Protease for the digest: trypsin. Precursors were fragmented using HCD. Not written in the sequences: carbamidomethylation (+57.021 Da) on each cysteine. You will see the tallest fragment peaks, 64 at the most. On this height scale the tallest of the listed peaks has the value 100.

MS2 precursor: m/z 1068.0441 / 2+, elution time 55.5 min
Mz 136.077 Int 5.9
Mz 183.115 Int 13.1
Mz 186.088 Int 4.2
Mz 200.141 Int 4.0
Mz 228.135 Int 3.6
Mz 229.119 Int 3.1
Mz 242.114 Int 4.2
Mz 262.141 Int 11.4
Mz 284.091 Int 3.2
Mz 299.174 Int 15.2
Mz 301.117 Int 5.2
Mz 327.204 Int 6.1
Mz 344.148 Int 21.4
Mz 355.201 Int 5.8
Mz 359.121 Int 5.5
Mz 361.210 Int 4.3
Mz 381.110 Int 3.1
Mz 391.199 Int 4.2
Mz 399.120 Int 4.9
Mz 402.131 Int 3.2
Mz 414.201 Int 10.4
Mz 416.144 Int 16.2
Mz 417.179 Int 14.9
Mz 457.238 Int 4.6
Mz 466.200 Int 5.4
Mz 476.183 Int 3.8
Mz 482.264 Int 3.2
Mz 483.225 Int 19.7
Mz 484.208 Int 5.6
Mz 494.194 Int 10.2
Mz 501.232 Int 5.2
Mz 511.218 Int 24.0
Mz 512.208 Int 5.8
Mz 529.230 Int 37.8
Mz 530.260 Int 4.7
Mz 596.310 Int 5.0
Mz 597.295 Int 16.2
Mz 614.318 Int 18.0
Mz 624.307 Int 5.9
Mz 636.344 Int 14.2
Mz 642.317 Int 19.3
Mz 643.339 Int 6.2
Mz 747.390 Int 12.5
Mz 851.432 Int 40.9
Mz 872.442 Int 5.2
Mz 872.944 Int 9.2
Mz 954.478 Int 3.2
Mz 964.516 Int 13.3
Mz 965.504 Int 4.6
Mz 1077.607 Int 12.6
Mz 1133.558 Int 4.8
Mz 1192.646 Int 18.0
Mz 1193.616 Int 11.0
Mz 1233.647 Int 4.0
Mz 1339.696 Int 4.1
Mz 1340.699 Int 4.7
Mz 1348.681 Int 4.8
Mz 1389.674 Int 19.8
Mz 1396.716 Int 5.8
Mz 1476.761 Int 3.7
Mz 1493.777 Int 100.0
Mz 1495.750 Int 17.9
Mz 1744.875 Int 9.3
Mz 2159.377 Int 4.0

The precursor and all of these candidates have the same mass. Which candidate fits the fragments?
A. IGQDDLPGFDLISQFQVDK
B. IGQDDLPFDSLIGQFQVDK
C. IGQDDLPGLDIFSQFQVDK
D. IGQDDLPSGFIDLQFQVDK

Candidate A. Looking at matched b and y ions, we get 14 for A, 10 for B, 12 for C and 10 for D.

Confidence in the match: confident, 99%
Annotated peaks:
262.141 → y2
361.210 → y3
636.344 → y5
851.432 → y7
964.516 → y8
1077.607 → y9
1339.696 → y11
1396.716 → y12
1493.777 → y13
747.390 → y13 2+
299.174 → b3
414.201 → b4
529.230 → b5
642.317 → b6
1476.761 → y13-NH3
511.218 → b5-H2O
512.208 → b5-NH3
624.307 → b6-H2O
501.232 → a5
614.318 → a6
186.088 → internal GQ
200.141 → internal QV-CO
228.135 → internal QV
229.119 → internal DL
301.117 → internal GQD
344.148 → internal DDL
359.121 → internal QDD
416.144 → internal GQDD
417.179 → internal PGFD
1340.699 → y11 isotope